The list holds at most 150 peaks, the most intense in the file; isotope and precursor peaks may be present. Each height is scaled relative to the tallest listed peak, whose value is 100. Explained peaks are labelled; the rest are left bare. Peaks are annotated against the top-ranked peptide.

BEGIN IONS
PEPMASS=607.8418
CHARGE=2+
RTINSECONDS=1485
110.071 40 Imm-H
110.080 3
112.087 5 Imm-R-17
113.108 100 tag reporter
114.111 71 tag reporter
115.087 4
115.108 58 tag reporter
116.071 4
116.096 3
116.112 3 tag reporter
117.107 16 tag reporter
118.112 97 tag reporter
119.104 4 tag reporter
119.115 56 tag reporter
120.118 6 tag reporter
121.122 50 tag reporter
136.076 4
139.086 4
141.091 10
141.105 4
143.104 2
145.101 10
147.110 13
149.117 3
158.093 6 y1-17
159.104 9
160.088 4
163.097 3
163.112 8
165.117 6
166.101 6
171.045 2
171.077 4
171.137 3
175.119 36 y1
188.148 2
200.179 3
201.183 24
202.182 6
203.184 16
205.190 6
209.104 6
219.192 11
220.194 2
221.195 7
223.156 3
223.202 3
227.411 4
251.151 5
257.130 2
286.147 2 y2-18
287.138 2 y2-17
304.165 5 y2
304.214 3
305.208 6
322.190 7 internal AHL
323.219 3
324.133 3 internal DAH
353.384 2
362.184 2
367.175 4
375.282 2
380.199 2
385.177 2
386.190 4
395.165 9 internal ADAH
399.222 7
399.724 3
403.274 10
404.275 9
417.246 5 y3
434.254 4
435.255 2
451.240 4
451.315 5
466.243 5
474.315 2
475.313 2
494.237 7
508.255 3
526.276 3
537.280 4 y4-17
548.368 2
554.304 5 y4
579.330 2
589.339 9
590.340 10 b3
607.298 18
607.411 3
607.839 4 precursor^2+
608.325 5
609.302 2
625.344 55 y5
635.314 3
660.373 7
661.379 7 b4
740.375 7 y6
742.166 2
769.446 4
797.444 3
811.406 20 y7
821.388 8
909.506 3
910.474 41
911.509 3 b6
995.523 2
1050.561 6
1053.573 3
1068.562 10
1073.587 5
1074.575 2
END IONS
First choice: (+304.21)-VADAHLER
Probability correct: 99%
Molecular formula: C45[13C]7H87N16[15N]O16
Calculated monoisotopic mass: 1213.6722 Da
Precursor mass error: -2.6 ppm
Intensity explained: 61%
Neutral mass: 1213.669 Da
Order not fixed by the main ion series: none

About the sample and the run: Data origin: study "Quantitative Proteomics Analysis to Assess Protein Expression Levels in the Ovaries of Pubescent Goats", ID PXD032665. In terms of species, the sample is from Capra hircus. Sample conditions: strain: Anhui white goat; material: ovary; itraq mix: prepubertal and pubertal ovaries. Protein cleavage by trypsin. Instrument | Q Exactive HF.